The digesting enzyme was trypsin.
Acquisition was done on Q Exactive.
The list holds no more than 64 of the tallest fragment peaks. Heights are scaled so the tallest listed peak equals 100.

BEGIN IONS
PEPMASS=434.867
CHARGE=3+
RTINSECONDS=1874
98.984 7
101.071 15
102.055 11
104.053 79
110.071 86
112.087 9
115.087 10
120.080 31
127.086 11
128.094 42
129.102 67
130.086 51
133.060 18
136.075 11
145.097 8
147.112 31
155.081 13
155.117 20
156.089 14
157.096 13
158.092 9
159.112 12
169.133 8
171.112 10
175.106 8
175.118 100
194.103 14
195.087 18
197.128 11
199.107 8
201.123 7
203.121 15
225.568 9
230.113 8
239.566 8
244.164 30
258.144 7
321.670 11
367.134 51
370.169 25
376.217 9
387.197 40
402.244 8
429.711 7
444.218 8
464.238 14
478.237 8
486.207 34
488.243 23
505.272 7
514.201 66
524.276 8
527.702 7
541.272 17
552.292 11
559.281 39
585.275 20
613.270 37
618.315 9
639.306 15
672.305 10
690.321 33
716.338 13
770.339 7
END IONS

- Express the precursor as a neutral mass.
  Neutral mass = 3 × (m/z − 1.00728) = 1301.579 Da.

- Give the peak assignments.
  104.053 is imm. M, 110.071 is imm. H, 112.087 is imm. R-17, 120.080 is imm. F, 158.092 is y1-17, 171.112 is int TP-28, 175.118 is y1, 194.103 is y3^2+, 195.087 is b2, 199.107 is int TP, 367.134 is b4, 370.169 is y3-17, 387.197 is y3, 486.207 is a5, 488.243 is y4, 514.201 is b5, 541.272 is y5-18, 559.281 is y5, 585.275 is a6, 613.270 is b6, 672.305 is y6-18, 690.321 is y6

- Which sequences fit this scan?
  HGGDFVMATPDR
Chance of being right: 0.99